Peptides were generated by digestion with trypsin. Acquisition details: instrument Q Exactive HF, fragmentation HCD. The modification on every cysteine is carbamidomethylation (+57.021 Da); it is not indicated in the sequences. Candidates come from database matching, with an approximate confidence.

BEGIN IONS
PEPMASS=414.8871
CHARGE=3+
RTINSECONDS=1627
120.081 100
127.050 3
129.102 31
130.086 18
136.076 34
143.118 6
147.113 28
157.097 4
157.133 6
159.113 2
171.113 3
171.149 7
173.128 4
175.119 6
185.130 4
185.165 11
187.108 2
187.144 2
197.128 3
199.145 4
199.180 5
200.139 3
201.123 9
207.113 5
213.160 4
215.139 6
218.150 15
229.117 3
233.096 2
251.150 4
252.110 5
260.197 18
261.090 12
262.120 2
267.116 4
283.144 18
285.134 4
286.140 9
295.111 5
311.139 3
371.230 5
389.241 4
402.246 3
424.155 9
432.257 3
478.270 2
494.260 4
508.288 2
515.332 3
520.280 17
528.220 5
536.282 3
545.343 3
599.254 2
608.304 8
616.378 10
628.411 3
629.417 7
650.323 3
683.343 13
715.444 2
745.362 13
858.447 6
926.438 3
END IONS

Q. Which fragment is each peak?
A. 147.113 -> y(1)+ | 218.150 -> y(2)+ | 494.260 -> y(4)+ | 608.304 -> y(5)+ | 745.362 -> y(6)+ | 858.447 -> y(7)+ | 157.097 -> b(2)+ | 130.086 -> y(1)-NH3+ | 200.139 -> y(2)-H2O+ | 201.123 -> y(2)-NH3+ | 129.102 -> a(2)+ | 229.117 -> int(DI) | 251.150 -> int(LH) | 252.110 -> int(HN) | 262.120 -> int(NF) | 286.140 -> int(GDI) | 528.220 -> int(HNFE) | 120.081 -> imm. F

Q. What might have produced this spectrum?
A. VGDILHNFEAK
Confidence: almost certain
Other possibilities: none close